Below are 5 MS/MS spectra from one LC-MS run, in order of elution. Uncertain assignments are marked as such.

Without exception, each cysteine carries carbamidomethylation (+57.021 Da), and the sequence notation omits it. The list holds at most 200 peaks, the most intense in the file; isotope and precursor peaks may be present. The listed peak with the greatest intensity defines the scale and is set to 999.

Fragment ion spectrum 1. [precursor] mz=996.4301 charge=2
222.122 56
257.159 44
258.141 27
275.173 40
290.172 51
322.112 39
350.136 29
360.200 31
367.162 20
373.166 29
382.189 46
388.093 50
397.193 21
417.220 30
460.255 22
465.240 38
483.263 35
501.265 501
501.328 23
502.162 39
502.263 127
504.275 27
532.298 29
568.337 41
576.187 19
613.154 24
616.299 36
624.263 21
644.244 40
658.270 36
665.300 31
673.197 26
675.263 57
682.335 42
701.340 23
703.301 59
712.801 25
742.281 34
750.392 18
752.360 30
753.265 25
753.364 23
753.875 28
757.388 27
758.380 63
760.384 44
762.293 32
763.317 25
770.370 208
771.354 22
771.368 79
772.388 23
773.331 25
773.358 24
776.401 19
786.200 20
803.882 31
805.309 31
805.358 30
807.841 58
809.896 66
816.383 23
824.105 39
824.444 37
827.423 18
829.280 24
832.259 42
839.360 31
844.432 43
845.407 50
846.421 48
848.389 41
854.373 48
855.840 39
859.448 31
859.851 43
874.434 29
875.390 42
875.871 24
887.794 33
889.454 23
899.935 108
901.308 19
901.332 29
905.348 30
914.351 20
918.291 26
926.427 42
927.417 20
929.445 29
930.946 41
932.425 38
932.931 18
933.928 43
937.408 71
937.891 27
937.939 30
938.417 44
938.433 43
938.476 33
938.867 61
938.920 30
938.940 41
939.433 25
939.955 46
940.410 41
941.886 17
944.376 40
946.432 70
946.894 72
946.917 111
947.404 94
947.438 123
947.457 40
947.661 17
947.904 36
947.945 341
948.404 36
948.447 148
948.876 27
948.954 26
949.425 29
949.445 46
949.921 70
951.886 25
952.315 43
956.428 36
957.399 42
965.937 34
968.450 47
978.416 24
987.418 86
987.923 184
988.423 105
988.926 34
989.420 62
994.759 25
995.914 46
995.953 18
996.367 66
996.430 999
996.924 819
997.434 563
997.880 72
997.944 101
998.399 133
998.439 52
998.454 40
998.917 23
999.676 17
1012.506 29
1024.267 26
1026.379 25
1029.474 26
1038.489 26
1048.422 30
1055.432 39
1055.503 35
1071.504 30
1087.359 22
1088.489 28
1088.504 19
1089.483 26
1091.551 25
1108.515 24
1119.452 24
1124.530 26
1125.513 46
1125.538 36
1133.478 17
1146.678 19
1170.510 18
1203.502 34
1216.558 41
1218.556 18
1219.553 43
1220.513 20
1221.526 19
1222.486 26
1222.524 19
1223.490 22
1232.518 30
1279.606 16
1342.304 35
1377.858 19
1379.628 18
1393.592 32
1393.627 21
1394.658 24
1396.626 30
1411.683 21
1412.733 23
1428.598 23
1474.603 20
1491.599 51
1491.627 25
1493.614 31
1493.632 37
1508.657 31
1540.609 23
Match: EEEVERPVSS(ph)PGDPEQK
Posterior probability: 0.85
Not ruled out: none of these (0.15)
Formula: C79H127N22O36P | Calculated monoisotopic mass: 1990.8521 Da | Share of listed intensity explained: 43%
Annotation: y2-H2O = 257.16, y2-NH3 = 258.14, y2 = 275.17, internal PGDP = 367.16, y4-H2O = 483.26, y4 = 501.27, y4 13C = 502.26, y5 = 616.30, internal PGDPEQ = 624.26, y7-H2O = 752.36, y7-H2O 13C = 753.36, y14-H3PO4^2 = 753.88, y7 = 770.37, y7 13C = 771.37, y9-H3PO4 = 926.43, prec-H3PO4^2 = 947.44, prec-H2O^2 = 987.42, prec-NH3^2 = 987.92, prec-NH3^2 13C = 988.42, prec-NH3^2 13C2 = 988.93, prec-NH3^2 13C3 = 989.42, prec^2 = 996.43, prec^2 13C = 996.92, prec^2 13C2 = 997.43, prec^2 13C3 = 997.94, b9-NH3 = 1038.49, b9 = 1055.50, b10-H3PO4 = 1124.53, b10-H3PO4 13C = 1125.54, y11-NH3 = 1203.50, y11 = 1220.51, y11 13C = 1221.53, b10 = 1222.49, y11 13C2 = 1222.52, b10 13C = 1223.49, b13-H3PO4 = 1393.63, b13-NH3 = 1474.60, b13 = 1491.60

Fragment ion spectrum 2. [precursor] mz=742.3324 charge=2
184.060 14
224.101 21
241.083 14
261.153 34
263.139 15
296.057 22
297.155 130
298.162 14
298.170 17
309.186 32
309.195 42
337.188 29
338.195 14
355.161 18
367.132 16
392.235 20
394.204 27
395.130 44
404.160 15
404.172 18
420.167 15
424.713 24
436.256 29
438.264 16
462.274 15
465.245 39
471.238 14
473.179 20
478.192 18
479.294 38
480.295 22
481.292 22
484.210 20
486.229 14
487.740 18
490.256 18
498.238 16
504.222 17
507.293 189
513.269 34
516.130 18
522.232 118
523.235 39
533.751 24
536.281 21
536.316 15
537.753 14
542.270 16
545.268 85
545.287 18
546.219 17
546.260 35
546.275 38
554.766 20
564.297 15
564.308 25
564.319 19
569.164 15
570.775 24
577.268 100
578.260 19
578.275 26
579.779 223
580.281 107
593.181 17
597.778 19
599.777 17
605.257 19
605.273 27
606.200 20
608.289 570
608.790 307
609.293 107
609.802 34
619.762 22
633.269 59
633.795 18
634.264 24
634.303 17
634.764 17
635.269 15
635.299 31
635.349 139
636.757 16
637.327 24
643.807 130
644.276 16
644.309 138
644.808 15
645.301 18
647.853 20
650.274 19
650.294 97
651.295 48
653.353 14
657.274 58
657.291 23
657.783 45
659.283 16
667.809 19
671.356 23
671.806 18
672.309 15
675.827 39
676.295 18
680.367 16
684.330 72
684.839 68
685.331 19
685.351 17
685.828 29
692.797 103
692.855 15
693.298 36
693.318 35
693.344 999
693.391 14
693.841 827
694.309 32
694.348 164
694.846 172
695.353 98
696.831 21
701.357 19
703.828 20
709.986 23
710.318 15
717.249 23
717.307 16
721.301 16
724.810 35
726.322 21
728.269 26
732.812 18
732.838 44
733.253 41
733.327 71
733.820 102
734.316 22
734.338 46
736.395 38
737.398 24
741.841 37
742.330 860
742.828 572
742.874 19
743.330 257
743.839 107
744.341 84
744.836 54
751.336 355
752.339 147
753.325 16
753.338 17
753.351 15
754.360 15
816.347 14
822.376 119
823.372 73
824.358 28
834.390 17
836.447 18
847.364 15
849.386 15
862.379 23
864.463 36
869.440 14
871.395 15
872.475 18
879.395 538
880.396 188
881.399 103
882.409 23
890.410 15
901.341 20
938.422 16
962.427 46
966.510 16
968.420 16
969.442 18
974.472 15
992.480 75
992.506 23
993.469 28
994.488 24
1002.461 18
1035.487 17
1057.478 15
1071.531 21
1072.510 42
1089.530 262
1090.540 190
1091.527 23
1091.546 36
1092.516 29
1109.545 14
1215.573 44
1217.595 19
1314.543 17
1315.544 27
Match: S(ph)VQPLADEDSKSK
Posterior probability: 0.98
Formula: C58H99N16O27P | Calculated monoisotopic mass: 1482.6603 Da | Share of listed intensity explained: 40%
Annotation: b3-H3PO4 = 297.16, b3-H3PO4 13C = 298.16, a3 = 367.13, b4-H3PO4 = 394.20, b3 = 395.13, y9-H2O^2 = 487.74, b5-H3PO4 = 507.29, y10^2 = 545.27, y5 = 564.31, a5 = 577.27, a5 13C = 578.28, b5 = 605.27, b6-NH3 = 659.28, b6 = 676.30, y6 = 693.34, prec-H2O^2 = 733.33, prec-NH3^2 = 733.82, prec-NH3^2 13C = 734.32, prec^2 = 742.33, prec^2 13C = 742.83, prec^2 13C2 = 743.33, y8-NH3 = 862.38, y8 = 879.40, y8 13C = 880.40, y8 13C2 = 881.40, y8 13C3 = 882.41, y9-H2O = 974.47, y9 = 992.48, y10-H2O = 1071.53, y10-NH3 = 1072.51, y10 = 1089.53, y10 13C = 1090.54, y10 13C2 = 1091.55, y11 = 1217.60

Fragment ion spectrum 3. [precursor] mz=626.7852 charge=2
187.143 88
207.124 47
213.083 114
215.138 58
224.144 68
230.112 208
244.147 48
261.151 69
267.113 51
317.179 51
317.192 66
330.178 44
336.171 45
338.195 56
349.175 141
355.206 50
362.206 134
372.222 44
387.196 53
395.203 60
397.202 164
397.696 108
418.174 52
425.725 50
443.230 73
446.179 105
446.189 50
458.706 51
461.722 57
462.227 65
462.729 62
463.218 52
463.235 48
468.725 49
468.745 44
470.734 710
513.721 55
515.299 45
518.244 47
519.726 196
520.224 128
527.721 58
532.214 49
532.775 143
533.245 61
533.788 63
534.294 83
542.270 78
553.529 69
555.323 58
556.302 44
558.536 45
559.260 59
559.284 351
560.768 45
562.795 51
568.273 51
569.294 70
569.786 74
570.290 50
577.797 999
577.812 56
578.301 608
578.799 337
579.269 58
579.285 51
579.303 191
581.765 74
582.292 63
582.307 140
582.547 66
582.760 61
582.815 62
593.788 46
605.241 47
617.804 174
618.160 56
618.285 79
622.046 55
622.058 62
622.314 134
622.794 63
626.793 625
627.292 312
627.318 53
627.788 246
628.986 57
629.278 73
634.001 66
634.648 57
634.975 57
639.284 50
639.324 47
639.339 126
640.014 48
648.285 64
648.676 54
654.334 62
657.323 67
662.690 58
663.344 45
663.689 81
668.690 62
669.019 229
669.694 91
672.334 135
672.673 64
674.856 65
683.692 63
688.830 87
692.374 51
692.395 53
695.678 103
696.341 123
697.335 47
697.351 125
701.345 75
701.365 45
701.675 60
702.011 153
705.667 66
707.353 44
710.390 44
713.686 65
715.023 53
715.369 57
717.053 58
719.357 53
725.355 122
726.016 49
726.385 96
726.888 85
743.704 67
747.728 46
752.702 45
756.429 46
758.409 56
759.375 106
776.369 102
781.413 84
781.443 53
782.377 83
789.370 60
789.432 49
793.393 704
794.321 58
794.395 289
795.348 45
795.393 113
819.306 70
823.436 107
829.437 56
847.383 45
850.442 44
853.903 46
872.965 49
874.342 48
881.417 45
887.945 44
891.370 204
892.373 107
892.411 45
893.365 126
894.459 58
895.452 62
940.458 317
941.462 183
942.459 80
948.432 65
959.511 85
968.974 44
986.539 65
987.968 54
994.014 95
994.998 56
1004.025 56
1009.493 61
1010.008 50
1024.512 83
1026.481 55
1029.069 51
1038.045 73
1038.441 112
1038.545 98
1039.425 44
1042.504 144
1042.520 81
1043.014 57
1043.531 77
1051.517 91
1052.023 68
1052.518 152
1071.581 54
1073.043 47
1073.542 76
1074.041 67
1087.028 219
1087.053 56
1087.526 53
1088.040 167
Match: TIFPHT(ph)AGSNK
Posterior probability: 0.50
Not ruled out: TIFPHTAGS(ph)NK (0.50)
The site of the modification is ambiguous.
Annotation (top candidate): a2 = 187.14, b2 = 215.14, y5-NH3^2 = 230.11, y2 = 261.15, y3-H2O = 330.18, b3 = 362.21, y4-H2O = 387.20, y8-H3PO4^2 = 397.20, y8^2 = 446.19, y9-H3PO4^2 = 470.73, y9^2 = 519.73, y9^2 13C = 520.22, y6-H3PO4 = 559.28, prec-H3PO4^2 = 577.80, prec-H3PO4^2 13C = 578.30, prec-H3PO4^2 13C2 = 578.80, prec-H3PO4^2 13C3 = 579.30, prec-NH3^2 = 618.29, prec^2 = 626.79, prec^2 13C = 627.29, y7-H3PO4 = 696.34, y8-H3PO4 = 793.39, y7 = 794.32, y8-H3PO4 13C = 794.40, y8-H3PO4 13C2 = 795.39, y8-NH3 = 874.34, y8 = 891.37, y8 13C = 892.37, b9-H3PO4 = 894.46, y9-H3PO4 = 940.46, y9-H3PO4 13C = 941.46, y9-H3PO4 13C2 = 942.46, y9 = 1038.44

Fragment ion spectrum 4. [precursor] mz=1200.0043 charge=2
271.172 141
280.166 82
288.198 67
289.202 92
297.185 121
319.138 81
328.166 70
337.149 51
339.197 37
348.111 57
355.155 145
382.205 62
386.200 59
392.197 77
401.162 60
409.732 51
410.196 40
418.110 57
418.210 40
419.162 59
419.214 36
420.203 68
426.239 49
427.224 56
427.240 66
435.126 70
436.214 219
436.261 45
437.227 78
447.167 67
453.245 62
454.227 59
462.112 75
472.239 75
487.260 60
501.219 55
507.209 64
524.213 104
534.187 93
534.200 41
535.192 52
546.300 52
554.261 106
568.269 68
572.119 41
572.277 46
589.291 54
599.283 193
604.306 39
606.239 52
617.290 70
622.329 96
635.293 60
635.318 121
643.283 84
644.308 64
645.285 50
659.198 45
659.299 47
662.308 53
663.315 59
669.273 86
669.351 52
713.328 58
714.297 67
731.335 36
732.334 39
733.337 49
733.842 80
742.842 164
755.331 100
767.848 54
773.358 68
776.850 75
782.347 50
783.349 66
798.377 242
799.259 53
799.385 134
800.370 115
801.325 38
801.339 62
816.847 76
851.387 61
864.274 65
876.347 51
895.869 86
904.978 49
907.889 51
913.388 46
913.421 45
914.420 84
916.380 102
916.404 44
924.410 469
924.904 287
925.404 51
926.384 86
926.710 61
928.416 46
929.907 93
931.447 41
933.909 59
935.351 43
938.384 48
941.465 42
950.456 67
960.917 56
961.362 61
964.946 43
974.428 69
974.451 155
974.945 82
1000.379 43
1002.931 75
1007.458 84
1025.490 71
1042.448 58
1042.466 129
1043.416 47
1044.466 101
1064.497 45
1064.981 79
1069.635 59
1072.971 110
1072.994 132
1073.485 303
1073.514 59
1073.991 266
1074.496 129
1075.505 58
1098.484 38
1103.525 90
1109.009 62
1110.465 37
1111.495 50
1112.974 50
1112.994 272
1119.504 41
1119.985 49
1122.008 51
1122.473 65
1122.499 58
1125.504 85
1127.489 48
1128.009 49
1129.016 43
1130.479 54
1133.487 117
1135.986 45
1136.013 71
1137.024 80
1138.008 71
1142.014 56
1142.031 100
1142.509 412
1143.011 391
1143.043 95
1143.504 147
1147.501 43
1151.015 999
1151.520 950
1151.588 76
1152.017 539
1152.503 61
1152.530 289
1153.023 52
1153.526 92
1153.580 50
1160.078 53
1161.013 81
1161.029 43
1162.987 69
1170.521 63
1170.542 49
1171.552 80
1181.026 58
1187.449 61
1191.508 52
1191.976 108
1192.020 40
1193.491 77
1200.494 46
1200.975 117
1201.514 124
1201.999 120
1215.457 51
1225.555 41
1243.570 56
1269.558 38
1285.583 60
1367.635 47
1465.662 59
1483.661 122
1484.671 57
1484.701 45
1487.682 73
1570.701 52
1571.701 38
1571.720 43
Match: SS(ph)PTVYNSPTDKEDYMTDLR
Posterior probability: 0.60
Not ruled out: SSPTVYNS(ph)PTDKEDYMTDLR (0.20); S(ph)SPTVYNSPTDKEDYMTDLR (0.15)
The site of the modification is ambiguous.
Annotation (top candidate): y2-NH3 = 271.17, y2 = 288.20, b4-H3PO4 = 355.16, y3-NH3 = 386.20, b4-H2O = 435.13, b5-H3PO4 = 454.23, y4-NH3 = 487.26, b5-H2O = 534.19, b5-H2O 13C = 535.19, b6-H3PO4 = 617.29, y5 = 635.32, y10^2 = 643.28, b7-H3PO4 = 731.34, y12-H2O^2 = 733.34, y12-NH3^2 = 733.84, y13-H2O^2 = 776.85, y6 = 798.38, y6 13C = 799.39, b14^2 = 801.33, y7 = 913.42, y15^2 = 924.41, y15^2 13C = 924.90, y15^2 13C2 = 925.40, y16-H2O^2 = 964.95, y8 = 1042.47, y18-NH3^2 = 1064.50, y18^2 = 1072.99, b19^2 = 1112.97, y19-H2O^2 = 1147.50, prec-H3PO4^2 = 1151.02, prec-H3PO4^2 13C = 1151.52, prec-H3PO4^2 13C2 = 1152.02, y9 = 1170.54, prec-NH3^2 = 1191.51, prec-NH3^2 13C = 1192.02, y10 = 1285.58, y12-H2O = 1465.66, y12 = 1483.66, y12 13C = 1484.67, y13 = 1570.70, y13 13C = 1571.70

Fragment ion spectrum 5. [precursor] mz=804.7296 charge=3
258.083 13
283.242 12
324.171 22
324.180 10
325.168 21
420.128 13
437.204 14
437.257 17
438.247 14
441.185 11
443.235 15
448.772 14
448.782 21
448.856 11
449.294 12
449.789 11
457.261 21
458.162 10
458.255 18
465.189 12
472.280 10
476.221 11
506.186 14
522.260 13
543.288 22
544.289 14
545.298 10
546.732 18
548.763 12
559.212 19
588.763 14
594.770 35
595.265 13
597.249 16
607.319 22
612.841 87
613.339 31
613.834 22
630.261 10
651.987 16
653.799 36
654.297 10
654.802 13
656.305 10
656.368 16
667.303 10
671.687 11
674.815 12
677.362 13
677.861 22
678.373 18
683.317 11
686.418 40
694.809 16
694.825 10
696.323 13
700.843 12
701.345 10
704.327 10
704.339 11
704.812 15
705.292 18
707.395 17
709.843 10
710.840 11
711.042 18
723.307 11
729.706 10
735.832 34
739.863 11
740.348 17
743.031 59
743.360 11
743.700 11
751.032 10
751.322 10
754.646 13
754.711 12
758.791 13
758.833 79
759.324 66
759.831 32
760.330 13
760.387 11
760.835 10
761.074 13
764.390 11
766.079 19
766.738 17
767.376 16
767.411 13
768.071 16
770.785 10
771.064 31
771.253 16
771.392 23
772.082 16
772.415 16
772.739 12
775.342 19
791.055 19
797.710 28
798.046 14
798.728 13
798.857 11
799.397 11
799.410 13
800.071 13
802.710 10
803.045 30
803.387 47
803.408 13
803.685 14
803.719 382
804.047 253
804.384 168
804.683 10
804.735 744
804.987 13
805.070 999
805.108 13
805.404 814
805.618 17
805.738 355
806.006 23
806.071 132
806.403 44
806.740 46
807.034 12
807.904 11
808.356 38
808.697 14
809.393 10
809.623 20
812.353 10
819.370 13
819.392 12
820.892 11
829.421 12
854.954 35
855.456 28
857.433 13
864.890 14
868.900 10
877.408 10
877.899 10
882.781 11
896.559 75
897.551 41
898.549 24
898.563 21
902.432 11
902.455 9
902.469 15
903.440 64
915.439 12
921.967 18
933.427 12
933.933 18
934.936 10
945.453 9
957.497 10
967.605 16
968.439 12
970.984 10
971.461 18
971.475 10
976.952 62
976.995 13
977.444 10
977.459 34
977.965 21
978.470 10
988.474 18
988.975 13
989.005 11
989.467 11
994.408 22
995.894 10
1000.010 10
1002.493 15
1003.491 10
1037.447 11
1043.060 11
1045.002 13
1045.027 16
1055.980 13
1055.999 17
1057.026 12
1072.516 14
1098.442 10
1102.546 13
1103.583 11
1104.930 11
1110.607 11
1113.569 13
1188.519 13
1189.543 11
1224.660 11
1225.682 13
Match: SVHIS(ph)TPEKEPCAPLTIPSIR
Posterior probability: 0.55
Not ruled out: SVHIST(ph)PEKEPCAPLTIPSIR (0.40)
The site of the modification is ambiguous.
Annotation (top candidate): b3 = 324.17, b4 = 437.26, y8^2 = 448.78, y4 = 472.28, b10^2 = 594.77, b6-H3PO4 = 607.32, y11^2 = 612.84, y11^2 13C = 613.34, y12^2 = 677.36, y6 = 686.42, b6 = 705.29, b13-H3PO4^2 = 709.84, b12^2 = 723.31, b13^2 = 758.83, prec-H3PO4^3 = 772.08, prec-H3PO4^3 13C = 772.42, prec-H2O^3 = 798.73, b14-NH3^2 = 798.86, prec^3 = 804.74, prec^3 13C = 805.07, prec^3 13C2 = 805.40, prec^3 13C3 = 805.74, y8 = 896.56, b17-H3PO4^2 = 921.97, y9 = 967.61, b17^2 = 970.98, y17^2 = 988.47, y17^2 13C = 988.98, y18^2 = 1045.03, y10-NH3 = 1110.61, y19^2 = 1113.57, b10 = 1188.52, y11 = 1224.66

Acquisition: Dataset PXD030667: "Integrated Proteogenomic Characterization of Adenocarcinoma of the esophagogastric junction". The sample material stems from Homo sapiens. Protease: trypsin. The peptides were measured on autoflex.